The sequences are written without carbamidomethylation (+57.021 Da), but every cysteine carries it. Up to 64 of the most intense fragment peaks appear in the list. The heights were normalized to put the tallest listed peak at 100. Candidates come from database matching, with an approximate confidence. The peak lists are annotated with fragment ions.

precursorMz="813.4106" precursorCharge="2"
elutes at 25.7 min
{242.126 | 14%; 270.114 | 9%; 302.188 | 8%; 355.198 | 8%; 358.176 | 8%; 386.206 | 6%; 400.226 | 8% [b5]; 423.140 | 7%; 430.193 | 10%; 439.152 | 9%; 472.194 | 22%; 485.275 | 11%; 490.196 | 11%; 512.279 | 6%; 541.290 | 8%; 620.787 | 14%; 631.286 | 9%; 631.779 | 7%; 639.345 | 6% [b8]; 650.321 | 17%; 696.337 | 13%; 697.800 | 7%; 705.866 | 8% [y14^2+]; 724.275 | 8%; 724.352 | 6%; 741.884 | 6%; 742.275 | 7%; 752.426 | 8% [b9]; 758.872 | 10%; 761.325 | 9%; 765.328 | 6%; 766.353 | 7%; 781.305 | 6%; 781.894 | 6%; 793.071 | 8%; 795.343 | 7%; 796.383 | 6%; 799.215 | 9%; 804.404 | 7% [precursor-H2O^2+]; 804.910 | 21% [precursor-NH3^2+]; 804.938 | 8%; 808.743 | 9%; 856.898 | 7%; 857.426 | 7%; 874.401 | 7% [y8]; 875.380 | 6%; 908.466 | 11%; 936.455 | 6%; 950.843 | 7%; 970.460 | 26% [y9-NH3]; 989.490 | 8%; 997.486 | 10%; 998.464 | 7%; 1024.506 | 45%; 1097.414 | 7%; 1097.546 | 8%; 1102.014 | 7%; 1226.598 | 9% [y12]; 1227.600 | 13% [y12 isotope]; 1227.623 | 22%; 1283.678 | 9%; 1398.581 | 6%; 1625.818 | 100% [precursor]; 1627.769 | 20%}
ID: SGALAGT(-h2o)VLNDANNQAK (35%)
Neutral mass: 1624.807 Da

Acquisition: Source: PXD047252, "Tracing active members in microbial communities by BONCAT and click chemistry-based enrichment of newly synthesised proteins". Species in the dataset: Saccharomyces cerevisiae and Escherichia coli str. K-12 substr. W3110. Conditions of this sample: extract: newly synthesised protein eluate (amino acid-blocked streptavidin beads). The protease used was trypsin. Instrument | Bruker Daltonics timsTOF series.